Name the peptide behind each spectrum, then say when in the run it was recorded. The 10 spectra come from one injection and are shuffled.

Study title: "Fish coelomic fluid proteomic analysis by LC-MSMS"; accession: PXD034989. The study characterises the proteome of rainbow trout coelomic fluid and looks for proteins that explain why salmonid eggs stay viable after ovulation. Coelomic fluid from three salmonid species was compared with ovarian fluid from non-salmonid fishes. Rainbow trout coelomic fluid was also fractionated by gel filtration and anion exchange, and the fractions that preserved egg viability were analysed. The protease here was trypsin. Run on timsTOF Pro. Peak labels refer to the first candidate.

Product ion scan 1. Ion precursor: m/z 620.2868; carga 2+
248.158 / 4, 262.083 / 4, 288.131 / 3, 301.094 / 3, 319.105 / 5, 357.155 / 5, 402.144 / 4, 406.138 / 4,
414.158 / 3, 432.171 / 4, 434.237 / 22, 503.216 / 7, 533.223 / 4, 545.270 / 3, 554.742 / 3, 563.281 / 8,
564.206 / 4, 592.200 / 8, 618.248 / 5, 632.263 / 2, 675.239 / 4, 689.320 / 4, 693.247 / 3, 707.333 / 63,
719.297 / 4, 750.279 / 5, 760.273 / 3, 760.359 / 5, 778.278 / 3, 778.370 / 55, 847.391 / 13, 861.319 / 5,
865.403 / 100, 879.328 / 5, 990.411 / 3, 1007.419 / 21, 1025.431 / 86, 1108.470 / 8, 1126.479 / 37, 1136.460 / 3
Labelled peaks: 248.16 -> y2, 434.24 -> y3, 563.28 -> y4, 707.33 -> y6, 778.37 -> y7, 865.40 -> y8, 1025.43 -> y9, 1126.48 -> y10, 545.27 -> y4-H2O, 689.32 -> y6-H2O, 760.36 -> y7-H2O, 847.39 -> y8-H2O, 1007.42 -> y9-H2O, 1108.47 -> y10-H2O, 554.74 -> y10-H2O++, 357.16 -> b3-H2O, 262.08 -> internal-TC(+57.02), 288.13 -> internal-WT, 301.09 -> internal-C(+57.02)SA-H2O, 319.11 -> internal-C(+57.02)SA, 406.14 -> internal-C(+57.02)SAS
Best candidate: ITC(+57.02)SASGEWTK [99%]
RT: 21.7 min

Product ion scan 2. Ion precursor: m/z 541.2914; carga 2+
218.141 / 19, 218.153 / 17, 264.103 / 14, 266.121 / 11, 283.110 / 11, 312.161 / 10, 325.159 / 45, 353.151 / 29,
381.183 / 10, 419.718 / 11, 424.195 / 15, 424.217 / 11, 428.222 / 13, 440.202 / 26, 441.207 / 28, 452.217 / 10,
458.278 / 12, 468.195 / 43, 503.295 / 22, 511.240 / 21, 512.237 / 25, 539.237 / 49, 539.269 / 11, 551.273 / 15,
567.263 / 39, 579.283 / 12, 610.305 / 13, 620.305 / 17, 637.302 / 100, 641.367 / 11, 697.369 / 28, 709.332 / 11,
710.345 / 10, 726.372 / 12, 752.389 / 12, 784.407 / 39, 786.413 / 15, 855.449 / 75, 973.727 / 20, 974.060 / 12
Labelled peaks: 218.15 -> y2, 503.30 -> y4, 697.37 -> y6, 784.41 -> y7, 855.45 -> y8, 428.22 -> y8++, 579.28 -> b6, 312.16 -> y5-NH3++, 419.72 -> y8-NH3++, 424.22 -> b5-H2O, 468.20 -> internal-SGHW
Best candidate: (+42.01)-ALASGHWVAK [99%]
RT: 41.4 min

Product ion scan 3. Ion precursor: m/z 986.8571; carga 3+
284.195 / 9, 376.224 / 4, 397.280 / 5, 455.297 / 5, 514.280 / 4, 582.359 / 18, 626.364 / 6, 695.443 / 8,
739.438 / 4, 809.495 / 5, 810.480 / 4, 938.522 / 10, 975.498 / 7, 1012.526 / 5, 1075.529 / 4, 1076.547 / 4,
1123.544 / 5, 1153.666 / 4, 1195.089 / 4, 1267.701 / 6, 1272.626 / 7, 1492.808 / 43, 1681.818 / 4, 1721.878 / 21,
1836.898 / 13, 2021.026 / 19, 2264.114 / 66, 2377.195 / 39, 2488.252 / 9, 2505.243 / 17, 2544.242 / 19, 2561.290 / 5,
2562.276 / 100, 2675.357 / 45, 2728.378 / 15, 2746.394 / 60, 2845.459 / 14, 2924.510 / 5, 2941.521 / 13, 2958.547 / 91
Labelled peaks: 626.36 -> y6, 739.44 -> y7, 810.48 -> y8, 1153.67 -> y11, 1267.70 -> y12, 1492.81 -> y14, 1721.88 -> y17, 1836.90 -> y18, 975.50 -> y19++, 2021.03 -> y20, 1075.53 -> y21++, 2264.11 -> y22, 2377.20 -> y23, 2505.24 -> y24, 2562.28 -> y25, 2675.36 -> y26, 2746.39 -> y27, 2845.46 -> y28, 284.20 -> b3, 397.28 -> b4, 582.36 -> b6, 695.44 -> b7, 938.52 -> b9, 1123.54 -> y22-H2O++, 2544.24 -> y25-H2O, 1272.63 -> y25-H2O++, 2728.38 -> y27-H2O, 2958.55 -> prec
Best candidate: IVAIGQINEALDGGDPQNTLEALLHSAAK [99%]
RT: 94.4 min

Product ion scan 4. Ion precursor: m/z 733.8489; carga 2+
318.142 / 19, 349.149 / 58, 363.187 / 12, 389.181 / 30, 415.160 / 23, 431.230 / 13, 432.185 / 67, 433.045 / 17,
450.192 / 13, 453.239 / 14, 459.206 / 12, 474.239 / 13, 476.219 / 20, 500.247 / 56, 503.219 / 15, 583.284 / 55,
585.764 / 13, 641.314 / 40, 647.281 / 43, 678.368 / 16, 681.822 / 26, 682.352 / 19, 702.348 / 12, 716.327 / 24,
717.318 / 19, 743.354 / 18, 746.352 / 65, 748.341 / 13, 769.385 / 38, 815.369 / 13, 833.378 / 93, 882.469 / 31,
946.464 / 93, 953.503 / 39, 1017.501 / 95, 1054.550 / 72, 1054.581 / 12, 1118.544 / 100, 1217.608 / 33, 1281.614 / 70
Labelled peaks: 363.19 -> y3, 500.25 -> y4, 647.28 -> y5, 746.35 -> y6, 833.38 -> y7, 946.46 -> y8, 1017.50 -> y9, 1118.54 -> y10, 1281.61 -> y11, 641.31 -> y11++, 349.15 -> b3, 450.19 -> b4, 583.28 -> y5-CH4SO, 682.35 -> y6-CH4SO, 769.39 -> y7-CH4SO, 815.37 -> y7-H2O, 882.47 -> y8-CH4SO, 953.50 -> y9-CH4SO, 1054.55 -> y10-CH4SO, 1217.61 -> y11-CH4SO, 432.19 -> b4-H2O, 503.22 -> b5-H2O
Best candidate: NAYTALSVM(+15.99)HSEK [99%]
RT: 21.3 min

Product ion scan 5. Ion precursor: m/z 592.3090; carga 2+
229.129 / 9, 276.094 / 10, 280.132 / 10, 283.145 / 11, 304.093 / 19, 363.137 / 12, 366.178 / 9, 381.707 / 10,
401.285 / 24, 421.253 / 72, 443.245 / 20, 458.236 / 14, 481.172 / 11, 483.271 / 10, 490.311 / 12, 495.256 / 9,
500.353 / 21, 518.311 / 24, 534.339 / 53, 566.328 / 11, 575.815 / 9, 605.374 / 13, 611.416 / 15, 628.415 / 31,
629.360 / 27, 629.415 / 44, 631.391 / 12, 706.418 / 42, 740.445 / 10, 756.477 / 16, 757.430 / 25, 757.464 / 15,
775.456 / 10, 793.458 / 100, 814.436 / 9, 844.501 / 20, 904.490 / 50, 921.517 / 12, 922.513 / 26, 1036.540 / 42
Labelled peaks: 421.25 -> y3, 534.34 -> y4, 605.37 -> y5, 706.42 -> y6, 793.46 -> y7, 921.52 -> y8, 1036.54 -> y9, 775.46 -> y7-H2O, 904.49 -> y8-NH3
Best candidate: FDQSTALFVR [99%]
RT: 52.8 min

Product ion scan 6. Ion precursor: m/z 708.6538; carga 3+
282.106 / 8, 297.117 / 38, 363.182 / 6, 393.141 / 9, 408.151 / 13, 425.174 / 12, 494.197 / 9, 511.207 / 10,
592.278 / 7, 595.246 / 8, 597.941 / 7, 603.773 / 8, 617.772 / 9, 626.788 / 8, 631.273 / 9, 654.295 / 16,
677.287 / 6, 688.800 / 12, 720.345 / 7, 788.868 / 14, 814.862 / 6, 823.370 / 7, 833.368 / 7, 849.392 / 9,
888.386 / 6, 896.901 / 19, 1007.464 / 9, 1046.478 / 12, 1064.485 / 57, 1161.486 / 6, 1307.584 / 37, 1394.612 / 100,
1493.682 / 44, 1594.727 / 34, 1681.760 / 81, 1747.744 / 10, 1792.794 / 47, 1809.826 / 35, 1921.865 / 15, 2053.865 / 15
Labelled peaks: 363.18 -> y3, 720.35 -> y6, 849.39 -> y7, 1007.46 -> y9, 1064.49 -> y10, 1307.58 -> y12, 654.30 -> y12++, 1394.61 -> y13, 1493.68 -> y14, 1594.73 -> y15, 1681.76 -> y16, 1809.83 -> y17, 631.27 -> b6, 1046.48 -> y10-H2O, 688.80 -> y13-H2O++, 788.87 -> y15-H2O++, 1792.79 -> y17-NH3, 896.90 -> y17-NH3++, 297.12 -> b3-H2O, 425.17 -> b4-H2O, 814.86 -> b16-H2O++
Best candidate: EGQQSTVSGWGGTENKDESK [99%]
RT: 18.1 min

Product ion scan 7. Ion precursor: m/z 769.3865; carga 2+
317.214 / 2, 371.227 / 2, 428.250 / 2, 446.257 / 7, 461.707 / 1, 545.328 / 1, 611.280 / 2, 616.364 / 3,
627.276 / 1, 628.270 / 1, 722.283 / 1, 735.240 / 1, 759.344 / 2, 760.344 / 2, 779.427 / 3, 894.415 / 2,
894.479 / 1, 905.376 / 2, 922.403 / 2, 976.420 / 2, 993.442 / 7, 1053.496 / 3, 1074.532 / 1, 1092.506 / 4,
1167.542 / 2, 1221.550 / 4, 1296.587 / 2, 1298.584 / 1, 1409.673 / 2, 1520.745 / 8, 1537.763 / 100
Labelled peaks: 317.21 -> y3, 446.26 -> y4, 545.33 -> y5, 616.36 -> y6, 779.43 -> y7, 1053.50 -> y9, 1167.54 -> y10, 1296.59 -> y11, 1409.67 -> y12, 371.23 -> b3, 759.34 -> b6, 922.40 -> b7, 461.71 -> b7++, 993.44 -> b8, 1092.51 -> b9, 1221.55 -> b10, 611.28 -> b10++, 428.25 -> y4-H2O, 628.27 -> b5-NH3, 905.38 -> b7-NH3, 976.42 -> b8-NH3, 894.42 -> a7, 1537.76 -> prec
Best candidate: KLENC(+57.02)NYAVELGK [99%]
RT: 31.6 min

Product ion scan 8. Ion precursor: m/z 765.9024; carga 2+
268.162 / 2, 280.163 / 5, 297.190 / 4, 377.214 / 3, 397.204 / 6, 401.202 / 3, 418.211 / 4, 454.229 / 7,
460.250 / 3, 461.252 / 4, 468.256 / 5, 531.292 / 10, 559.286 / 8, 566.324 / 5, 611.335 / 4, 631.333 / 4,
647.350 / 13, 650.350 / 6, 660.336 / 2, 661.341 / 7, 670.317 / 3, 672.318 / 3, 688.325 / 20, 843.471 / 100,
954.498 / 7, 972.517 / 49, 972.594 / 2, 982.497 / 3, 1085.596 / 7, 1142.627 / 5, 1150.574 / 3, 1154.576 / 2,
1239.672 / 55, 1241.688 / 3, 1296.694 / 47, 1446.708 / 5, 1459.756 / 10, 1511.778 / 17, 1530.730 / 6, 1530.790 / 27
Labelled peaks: 647.35 -> y6, 843.47 -> y8, 972.52 -> y9, 1085.60 -> y10, 1142.63 -> y11, 1239.67 -> y12, 1296.69 -> y13, 1459.76 -> y14, 559.29 -> b6, 688.33 -> b7, 1154.58 -> b12, 954.50 -> y9-H2O, 611.34 -> y12-H2O++, 670.32 -> b7-H2O, 531.29 -> a6, 660.34 -> a7, 1530.79 -> prec, 397.20 -> internal-PGIE, 566.32 -> internal-PVGNVV
Best candidate: AYGPGIEPVGNVVMK [99%]
RT: 59.0 min

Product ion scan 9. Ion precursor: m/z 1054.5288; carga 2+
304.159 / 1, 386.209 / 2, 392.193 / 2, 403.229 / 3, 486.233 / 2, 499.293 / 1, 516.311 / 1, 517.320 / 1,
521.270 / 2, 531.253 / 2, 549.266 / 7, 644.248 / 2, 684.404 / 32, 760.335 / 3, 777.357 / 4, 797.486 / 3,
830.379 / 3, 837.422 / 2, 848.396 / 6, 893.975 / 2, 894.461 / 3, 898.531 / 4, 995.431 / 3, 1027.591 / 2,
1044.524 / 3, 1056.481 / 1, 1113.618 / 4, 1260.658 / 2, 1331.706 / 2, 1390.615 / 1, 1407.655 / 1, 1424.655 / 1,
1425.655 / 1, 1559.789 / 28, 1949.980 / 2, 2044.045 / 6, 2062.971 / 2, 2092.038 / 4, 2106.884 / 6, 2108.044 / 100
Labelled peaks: 403.23 -> y3, 516.31 -> y4, 684.40 -> y6, 797.49 -> y7, 898.53 -> y8, 1113.62 -> y10, 1260.66 -> y11, 1331.71 -> y12, 1559.79 -> y14, 837.42 -> y15++, 1949.98 -> y17, 549.27 -> b5, 777.36 -> b7, 848.40 -> b8, 995.43 -> b9, 1424.66 -> b13, 531.25 -> b5-H2O, 760.34 -> b7-NH3, 830.38 -> b8-H2O, 521.27 -> a5, 2108.04 -> prec, 1425.66 -> b13 13C
Best candidate: GTYLNPMAM(+15.99)SQTLPALQQK [99%]
RT: 68.3 min

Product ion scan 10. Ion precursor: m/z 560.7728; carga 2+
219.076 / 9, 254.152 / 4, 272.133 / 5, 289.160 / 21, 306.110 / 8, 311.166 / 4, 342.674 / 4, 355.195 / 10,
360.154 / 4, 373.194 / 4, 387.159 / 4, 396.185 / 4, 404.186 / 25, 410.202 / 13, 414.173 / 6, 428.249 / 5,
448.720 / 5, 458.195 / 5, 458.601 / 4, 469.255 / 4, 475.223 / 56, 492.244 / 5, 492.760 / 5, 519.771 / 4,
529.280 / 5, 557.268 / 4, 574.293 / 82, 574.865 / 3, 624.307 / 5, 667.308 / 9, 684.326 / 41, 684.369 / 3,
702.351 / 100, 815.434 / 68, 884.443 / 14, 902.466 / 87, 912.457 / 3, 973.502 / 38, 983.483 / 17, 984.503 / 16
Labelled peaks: 289.16 -> y3, 404.19 -> y4, 475.22 -> y5, 574.29 -> y6, 702.35 -> y7, 815.43 -> y8, 902.47 -> y9, 973.50 -> y10, 219.08 -> b2, 306.11 -> b3, 272.13 -> y3-NH3, 387.16 -> y4-NH3, 458.20 -> y5-NH3, 557.27 -> y6-NH3, 342.67 -> y7-H2O++, 884.44 -> y9-H2O, 355.20 -> b4-CH4SO, 428.25 -> internal-SLQV
Best candidate: M(+15.99)ASLQVADGGR [99%]
RT: 18.3 min